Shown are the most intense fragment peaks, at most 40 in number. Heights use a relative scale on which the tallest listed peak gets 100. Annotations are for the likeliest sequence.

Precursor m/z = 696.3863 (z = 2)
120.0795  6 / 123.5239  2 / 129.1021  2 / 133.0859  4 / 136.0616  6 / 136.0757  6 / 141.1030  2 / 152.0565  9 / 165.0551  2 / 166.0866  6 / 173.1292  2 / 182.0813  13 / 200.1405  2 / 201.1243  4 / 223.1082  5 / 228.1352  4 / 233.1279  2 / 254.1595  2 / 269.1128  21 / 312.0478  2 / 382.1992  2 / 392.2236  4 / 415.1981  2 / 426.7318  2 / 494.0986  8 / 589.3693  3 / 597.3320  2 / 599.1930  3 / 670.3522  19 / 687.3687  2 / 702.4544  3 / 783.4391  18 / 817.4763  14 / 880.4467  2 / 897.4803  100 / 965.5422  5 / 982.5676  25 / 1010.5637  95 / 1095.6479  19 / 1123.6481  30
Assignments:
y1+ +Y	182.0813
y2+ +S	269.1128
y3+ +I	382.1992
b2+ +RP	254.1595
b6+	670.3522
b7+ +L	783.4391
b7++	392.2236
b8+ +N	897.4803
b9+ +L	1010.5637
b10+ +I	1123.6481
y7-H2O+	817.4763
b8-NH3+	880.4467
b11-NH3++	597.3320
a9+	982.5676
a10+	1095.6479
p-H2O++	687.3687
int(SL-CO)	173.1292
int(LN-CO)	200.1405
int(SL)	201.1243
int(LN)	228.1352
Imm-Y	136.0757
Peptide: RPESSLLNLISY
Reliability: firm, 99%
Not ruled out: none close
Elemental formula: C62H102N16O20
Calculated mass: 1390.7456 Da
Precursor error: +8.9 ppm
Backbone bonds with an ion: 7 of 11
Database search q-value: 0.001
Protein match: Tuberin (TSC2, P49815)
Taxon: Homo sapiens
Residues whose order the peaks leave open: R1-P2, E3-L6

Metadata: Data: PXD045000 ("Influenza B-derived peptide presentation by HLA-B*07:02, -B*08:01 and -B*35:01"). The sample is from Homo sapiens. Digestion enzyme: none used. The instrument in this experiment was Q Exactive.